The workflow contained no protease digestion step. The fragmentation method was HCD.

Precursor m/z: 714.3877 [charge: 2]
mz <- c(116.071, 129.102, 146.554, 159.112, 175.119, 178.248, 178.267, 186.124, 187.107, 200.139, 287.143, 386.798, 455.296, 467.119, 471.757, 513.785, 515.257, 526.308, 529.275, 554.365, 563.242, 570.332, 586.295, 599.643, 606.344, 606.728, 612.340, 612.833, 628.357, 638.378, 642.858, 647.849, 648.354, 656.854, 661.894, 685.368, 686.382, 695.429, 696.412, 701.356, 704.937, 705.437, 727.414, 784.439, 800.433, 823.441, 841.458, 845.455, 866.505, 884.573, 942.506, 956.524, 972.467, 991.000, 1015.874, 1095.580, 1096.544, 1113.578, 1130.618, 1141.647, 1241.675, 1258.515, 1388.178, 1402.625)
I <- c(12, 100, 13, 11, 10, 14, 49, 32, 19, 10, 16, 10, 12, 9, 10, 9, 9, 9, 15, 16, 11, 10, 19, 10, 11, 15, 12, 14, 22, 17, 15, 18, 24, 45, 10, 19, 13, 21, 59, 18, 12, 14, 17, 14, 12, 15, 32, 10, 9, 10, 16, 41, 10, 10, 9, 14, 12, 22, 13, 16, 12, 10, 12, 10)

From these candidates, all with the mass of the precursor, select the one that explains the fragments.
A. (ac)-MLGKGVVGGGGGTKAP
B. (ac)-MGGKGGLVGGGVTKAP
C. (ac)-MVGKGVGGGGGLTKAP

Select A ((ac)-MLGKGVVGGGGGTKAP).

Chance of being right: 0.99
Fragment matches:
ion	m/z
y1+	116.071
y2+	187.107
y9+	701.356
y10+	800.433
y12+	956.524
y14+	1141.647
b2+	287.143
b5+	529.275
b6+	628.357
b7+	727.414
b8+	784.439
b9+	841.458
b13+	1113.578
b14+	1241.675
b15++	656.854
b9-H2O+	823.441
b13-H2O+	1095.580
b13-NH3+	1096.544
b14-H2O++	612.340
b14-NH3++	612.833
b15-H2O++	647.849
b15-NH3++	648.354